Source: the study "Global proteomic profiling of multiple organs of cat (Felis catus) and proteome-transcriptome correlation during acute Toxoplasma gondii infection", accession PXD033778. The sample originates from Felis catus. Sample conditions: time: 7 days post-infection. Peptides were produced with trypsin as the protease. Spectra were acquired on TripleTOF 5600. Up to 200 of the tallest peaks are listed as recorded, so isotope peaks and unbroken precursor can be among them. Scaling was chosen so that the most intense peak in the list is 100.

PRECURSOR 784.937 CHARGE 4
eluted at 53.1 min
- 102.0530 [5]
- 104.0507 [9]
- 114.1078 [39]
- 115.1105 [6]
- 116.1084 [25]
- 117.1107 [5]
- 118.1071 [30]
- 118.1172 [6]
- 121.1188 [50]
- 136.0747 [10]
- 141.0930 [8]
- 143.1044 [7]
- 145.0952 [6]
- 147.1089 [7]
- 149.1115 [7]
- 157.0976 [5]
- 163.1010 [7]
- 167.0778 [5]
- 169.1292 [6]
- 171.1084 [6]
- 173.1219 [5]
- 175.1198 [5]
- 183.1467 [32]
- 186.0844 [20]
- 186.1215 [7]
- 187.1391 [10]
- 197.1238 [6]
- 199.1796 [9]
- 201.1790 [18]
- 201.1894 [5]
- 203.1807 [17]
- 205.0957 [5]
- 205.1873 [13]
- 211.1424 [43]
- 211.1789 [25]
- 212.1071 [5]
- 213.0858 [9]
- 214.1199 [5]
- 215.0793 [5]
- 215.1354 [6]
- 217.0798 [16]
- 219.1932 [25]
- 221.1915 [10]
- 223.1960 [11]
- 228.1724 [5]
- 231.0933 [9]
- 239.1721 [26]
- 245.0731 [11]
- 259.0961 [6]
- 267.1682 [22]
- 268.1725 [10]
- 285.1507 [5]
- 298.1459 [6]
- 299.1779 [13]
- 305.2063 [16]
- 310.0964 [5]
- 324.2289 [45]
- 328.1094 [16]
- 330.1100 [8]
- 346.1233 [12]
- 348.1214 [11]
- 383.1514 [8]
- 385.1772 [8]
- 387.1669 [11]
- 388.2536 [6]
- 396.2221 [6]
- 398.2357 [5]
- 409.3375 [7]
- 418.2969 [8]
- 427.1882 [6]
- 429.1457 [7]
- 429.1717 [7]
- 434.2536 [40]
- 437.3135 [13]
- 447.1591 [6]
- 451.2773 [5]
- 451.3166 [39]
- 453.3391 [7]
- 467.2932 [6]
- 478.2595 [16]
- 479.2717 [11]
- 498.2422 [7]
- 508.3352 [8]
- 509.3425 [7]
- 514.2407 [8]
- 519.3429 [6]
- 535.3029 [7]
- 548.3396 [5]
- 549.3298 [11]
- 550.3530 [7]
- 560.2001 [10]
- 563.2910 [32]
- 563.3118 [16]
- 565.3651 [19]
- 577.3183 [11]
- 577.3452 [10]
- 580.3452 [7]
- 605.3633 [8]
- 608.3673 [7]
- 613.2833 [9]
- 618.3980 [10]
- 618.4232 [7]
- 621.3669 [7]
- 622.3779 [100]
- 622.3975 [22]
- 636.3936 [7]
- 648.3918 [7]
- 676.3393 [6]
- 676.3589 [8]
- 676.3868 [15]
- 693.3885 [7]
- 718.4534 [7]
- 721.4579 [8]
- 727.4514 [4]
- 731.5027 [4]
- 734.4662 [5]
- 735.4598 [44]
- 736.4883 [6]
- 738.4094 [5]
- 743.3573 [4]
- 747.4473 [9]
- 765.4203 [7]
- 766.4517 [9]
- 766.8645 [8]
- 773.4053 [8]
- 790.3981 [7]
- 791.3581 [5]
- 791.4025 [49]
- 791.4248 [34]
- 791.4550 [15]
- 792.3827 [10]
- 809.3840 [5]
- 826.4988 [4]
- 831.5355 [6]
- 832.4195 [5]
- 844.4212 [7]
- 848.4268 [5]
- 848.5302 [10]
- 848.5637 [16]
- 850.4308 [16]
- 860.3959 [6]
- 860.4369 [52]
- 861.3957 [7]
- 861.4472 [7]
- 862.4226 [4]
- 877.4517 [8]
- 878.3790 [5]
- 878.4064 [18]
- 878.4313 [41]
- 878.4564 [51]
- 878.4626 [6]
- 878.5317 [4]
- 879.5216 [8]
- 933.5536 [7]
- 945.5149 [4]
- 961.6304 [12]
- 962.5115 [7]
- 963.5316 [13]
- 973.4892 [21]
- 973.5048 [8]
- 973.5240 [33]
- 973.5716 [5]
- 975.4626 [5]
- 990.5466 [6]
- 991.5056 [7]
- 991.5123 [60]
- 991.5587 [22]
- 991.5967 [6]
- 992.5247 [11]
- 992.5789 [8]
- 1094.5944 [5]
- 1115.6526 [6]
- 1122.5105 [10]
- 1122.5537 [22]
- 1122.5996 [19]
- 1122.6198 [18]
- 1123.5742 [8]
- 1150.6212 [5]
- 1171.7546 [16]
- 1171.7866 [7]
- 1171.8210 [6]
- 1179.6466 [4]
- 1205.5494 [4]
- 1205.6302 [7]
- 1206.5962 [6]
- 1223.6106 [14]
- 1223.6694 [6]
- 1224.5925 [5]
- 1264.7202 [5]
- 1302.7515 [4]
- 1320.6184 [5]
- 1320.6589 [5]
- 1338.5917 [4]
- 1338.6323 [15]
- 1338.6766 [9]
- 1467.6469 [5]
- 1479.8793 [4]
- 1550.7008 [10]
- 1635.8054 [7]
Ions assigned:
* 451.3166 = y(1) +K(itraq8)
* 565.3651 = y(2) +N
* 622.3779 = y(3) +G
* 735.4598 = y(4) +L
* 848.5637 = y(5) +I
* 961.6304 = y(6) +L
* 1171.7866 = y(8) +PI
* 434.2536 = b(1) +(itraq8)-E
* 563.2910 = b(2) +E
* 676.3868 = b(3) +L
* 791.4025 = b(4) +D
* 878.4313 = b(5) +S
* 991.5123 = b(6) +L
* 1122.5537 = b(7) +M
* 1223.6106 = b(8) +T
* 1338.6323 = b(9) +D
* 1467.6469 = b(10) +E
* 548.3396 = y(2)-NH3
* 605.3633 = y(3)-NH3
* 831.5355 = y(5)-NH3
* 773.4053 = b(4)-H2O
* 860.4369 = b(5)-H2O
* 973.5048 = b(6)-H2O
* 1320.6184 = b(9)-H2O
* 1550.7008 = b(11)-H2O
* 535.3029 = a(2)
* 648.3918 = a(3)
* 963.5316 = a(6)
* 324.2289 = int(PIL)
* 328.1094 = int(TDE-H2O)
* 330.1100 = int(MTD-H2O)
* 346.1233 = int(TDE)
* 348.1214 = int(MTD)
* 398.2357 = int(IANV)
* 437.3135 = int(PILI)
* 453.3391 = int(ILIL)
* 102.0530 = Imm-E
* 104.0507 = Imm-M
* 114.1078 = tag reporter
* 115.1105 = tag reporter
* 116.1084 = tag reporter
* 117.1107 = tag reporter
* 118.1071 = tag reporter
* 118.1172 = tag reporter
* 121.1188 = tag reporter
* 861.4472 = b(5)-H2O isotope
Top candidate: (itraq8)-EELDSLMTDETIANVPILILGNK(itraq8)
Certainty: 99%
Modified residues: an iTRAQ 8-plex tag on the N-terminus and an iTRAQ 8-plex tag on K23; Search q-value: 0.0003; Source protein: small monomeric GTPase (SAR1B, A0ABI7ZJK9); Precursor neutral mass: 3135.719 Da; Stretches of unproven order: T11-V15, P16-I17